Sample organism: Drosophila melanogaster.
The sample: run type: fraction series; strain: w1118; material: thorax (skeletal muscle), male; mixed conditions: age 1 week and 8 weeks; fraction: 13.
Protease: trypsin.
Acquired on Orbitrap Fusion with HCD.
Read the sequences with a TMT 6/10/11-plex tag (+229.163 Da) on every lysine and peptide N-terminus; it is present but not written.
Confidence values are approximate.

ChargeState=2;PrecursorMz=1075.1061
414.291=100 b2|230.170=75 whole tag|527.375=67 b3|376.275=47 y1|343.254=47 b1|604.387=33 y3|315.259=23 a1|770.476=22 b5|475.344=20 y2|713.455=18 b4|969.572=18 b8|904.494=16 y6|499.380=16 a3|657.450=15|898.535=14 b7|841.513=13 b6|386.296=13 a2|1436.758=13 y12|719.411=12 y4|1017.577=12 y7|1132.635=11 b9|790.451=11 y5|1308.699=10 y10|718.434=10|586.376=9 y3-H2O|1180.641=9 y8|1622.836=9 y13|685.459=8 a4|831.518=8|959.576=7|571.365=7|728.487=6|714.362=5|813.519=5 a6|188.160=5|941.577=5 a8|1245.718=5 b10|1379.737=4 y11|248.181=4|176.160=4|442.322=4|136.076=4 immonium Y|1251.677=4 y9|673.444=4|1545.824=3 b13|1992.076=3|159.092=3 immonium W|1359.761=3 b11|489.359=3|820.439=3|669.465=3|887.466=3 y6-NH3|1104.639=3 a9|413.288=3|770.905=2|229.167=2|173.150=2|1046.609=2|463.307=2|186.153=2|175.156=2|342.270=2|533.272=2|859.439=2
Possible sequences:
1) LAIWGAGAYLNADEVK 99%
Modified residues: only the fixed ones
Elemental formula: C94[13C]8H159N21[15N]2O27
Matched intensity: 86%
Backbone bonds with an ion: 15 of 15
Observed mass: 2148.198 Da